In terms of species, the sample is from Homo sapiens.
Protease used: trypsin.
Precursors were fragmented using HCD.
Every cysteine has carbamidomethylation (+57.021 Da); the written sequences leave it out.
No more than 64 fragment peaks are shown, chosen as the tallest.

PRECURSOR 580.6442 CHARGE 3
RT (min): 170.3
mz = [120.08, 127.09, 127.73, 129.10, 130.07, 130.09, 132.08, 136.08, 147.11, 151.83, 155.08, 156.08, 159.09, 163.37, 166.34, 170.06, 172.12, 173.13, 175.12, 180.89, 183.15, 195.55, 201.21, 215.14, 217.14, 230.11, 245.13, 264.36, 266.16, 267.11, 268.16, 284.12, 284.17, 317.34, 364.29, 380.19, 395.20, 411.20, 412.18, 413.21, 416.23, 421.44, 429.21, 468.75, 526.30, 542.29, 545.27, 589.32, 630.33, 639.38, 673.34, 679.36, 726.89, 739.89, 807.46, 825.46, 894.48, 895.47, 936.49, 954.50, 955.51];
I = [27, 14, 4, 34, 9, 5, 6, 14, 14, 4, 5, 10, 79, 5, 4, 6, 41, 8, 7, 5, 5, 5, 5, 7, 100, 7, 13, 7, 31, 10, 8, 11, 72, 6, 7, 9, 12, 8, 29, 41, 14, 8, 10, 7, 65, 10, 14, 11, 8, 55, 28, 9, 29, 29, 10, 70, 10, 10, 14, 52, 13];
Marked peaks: 129.10 [y1-H2O], 130.09 [y1-NH3], 147.11 [y1], 159.09 [immonium W], 266.16 [y2-H2O], 267.11 [internal EH], 284.17 [y2], 380.19 [internal IEH], 395.20 [y3-H2O], 411.20 [internal IEW-H2O], 413.21 [y3], 416.23 [b3], 429.21 [internal IEW], 468.75 [y7-H2O++], 526.30 [y4], 542.29 [internal IEWL], 545.27 [b4], 589.32 [y9-H2O++], 639.38 [y5], 673.34 [b5], 726.89 [y11++], 807.46 [y6-H2O], 825.46 [y6], 936.49 [y7-H2O], 954.50 [y7]
Assignment: (carb)-MIKEQIEWLIEHK
Match confidence: 99%
Elemental formula: C79H126N20O22S; Calculated monoisotopic mass: 1738.9076 Da; Precursor error: +1.8 ppm; Matched intensity: 60%; Bond coverage: 11 of 12; Protein: Cullin-5 (CUL5, Q93034); Residues: 752-764; Measured neutral mass: 1738.911 Da; Residues the ladder does not order: M1-I2